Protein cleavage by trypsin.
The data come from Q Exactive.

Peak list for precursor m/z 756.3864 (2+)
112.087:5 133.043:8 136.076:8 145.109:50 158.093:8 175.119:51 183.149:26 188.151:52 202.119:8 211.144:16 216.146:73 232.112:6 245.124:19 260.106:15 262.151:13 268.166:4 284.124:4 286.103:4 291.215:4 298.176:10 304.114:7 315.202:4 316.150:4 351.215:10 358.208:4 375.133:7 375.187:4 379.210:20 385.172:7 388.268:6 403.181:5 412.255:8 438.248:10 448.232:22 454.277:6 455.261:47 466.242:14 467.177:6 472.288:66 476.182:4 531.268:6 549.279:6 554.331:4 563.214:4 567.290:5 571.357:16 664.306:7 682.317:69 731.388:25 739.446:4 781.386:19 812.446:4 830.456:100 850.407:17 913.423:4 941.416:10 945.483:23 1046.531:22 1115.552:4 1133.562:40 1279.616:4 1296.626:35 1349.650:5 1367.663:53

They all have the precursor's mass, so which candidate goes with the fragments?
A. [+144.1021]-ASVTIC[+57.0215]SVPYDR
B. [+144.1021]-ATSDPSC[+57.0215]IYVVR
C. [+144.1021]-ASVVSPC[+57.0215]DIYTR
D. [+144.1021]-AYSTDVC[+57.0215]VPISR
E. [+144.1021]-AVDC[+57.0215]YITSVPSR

Answer: D ([+144.1021]-AYSTDVC[+57.0215]VPISR). For the b and y ions, the match counts are 3 for A, 3 for B, 3 for C, 17 for D and 4 for E.

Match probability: 0.99
Peaks accounted for:
m/z 112.087: imm(R-NH3)
m/z 133.043: imm(C(cam))
m/z 136.076: imm(Y)
m/z 145.109: cleaved tag
m/z 158.093: y1-NH3
m/z 175.119: y1
m/z 183.149: PI-CO internal
m/z 188.151: a1
m/z 211.144: PI internal
m/z 216.146: b1
m/z 232.112: VC[+57.0215]-CO internal
m/z 245.124: y2-NH3
m/z 260.106: VC[+57.0215] internal
m/z 262.151: y2
m/z 286.103: STD-H2O internal
m/z 298.176: PIS internal
m/z 304.114: STD internal
m/z 316.150: TDV internal
m/z 351.215: a2
m/z 358.208: y3-NH3
m/z 375.133: DVC[+57.0215] internal
m/z 379.210: b2
m/z 403.181: STDV internal
m/z 438.248: a3
m/z 448.232: b3-H2O
m/z 454.277: y4-H2O
m/z 455.261: y4-NH3
m/z 466.242: b3
m/z 467.177: YSTD internal
m/z 472.288: y4
m/z 476.182: TDVC[+57.0215] internal
m/z 549.279: b4-H2O
m/z 554.331: y5-NH3
m/z 567.290: b4
m/z 571.357: y5
m/z 664.306: b5-H2O
m/z 682.317: b5
m/z 731.388: y6
m/z 781.386: b6
m/z 812.446: y7-H2O
m/z 830.456: y7
m/z 913.423: a7
m/z 941.416: b7
m/z 945.483: y8
m/z 1046.531: y9
m/z 1115.552: y10-H2O
m/z 1133.562: y10
m/z 1296.626: y11